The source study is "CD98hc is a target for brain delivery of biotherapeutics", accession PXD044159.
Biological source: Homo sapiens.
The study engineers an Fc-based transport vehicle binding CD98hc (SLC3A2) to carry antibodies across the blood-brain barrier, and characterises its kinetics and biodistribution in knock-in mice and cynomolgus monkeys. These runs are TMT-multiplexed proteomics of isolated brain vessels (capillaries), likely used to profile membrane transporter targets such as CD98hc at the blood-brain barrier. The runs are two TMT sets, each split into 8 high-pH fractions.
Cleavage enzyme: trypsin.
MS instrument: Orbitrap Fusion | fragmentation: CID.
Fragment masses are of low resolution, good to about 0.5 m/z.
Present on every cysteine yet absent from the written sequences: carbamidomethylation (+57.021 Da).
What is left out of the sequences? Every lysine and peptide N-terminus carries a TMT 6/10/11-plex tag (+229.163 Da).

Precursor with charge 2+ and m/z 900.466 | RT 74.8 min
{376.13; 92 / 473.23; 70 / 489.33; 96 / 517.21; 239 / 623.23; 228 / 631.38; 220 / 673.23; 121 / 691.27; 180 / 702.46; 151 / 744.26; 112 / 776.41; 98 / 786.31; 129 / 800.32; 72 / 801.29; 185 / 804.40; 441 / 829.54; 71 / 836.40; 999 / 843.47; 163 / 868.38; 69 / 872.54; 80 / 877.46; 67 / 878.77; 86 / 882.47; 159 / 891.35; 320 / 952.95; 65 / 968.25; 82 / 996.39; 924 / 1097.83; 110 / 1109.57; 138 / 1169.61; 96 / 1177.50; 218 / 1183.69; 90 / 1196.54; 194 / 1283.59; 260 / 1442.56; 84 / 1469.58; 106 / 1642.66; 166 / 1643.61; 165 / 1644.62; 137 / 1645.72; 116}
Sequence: TGESSLPFESCK
Reliability: 99%
Chemical formula: C72[13C]8H128N16[15N]2O26S
Monoisotopic mass: 1798.9177 Da
Bonds covered: 7 of 11
From protein: ATP-binding cassette sub-family C member 9 (ABCC9, O60706)
Residues: 621-632
Organism: Homo sapiens
Neutral mass: 1798.917 Da
Order not shown by the fragments: G2-E3, P7-E9, S10-C11
Peak labels: 376.13 [y1] | 489.33 [a3] | 517.21 [b3] | 623.23 [y3] | 673.23 [b5-18] | 691.27 [b5] | 776.41 [a6] | 786.31 [b6-18] | 804.40 [b6] | 891.35 [precursor-18^2] | 996.39 [y6] | 1109.57 [y7] | 1177.50 [b9] | 1196.54 [y8] | 1283.59 [y9] | 1469.58 [y11]